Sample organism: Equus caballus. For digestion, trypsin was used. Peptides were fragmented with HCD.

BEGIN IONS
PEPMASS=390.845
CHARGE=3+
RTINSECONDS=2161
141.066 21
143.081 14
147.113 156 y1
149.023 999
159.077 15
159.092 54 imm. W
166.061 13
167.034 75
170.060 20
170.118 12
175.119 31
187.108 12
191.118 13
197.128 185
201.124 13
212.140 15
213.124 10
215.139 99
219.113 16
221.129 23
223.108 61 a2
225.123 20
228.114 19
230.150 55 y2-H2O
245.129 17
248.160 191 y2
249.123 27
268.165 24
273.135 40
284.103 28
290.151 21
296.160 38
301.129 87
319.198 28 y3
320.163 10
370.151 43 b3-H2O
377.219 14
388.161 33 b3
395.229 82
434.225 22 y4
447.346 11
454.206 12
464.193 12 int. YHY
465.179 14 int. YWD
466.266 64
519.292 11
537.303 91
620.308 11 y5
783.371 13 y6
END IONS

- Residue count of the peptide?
  Residue count: 9.

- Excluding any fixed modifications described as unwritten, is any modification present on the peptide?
  None to report.

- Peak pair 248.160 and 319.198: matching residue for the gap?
  Here the gap is 71.038, a match for alanine (A) with its residue mass of 71.037.

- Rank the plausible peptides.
  SYHYWDATK (almost certain)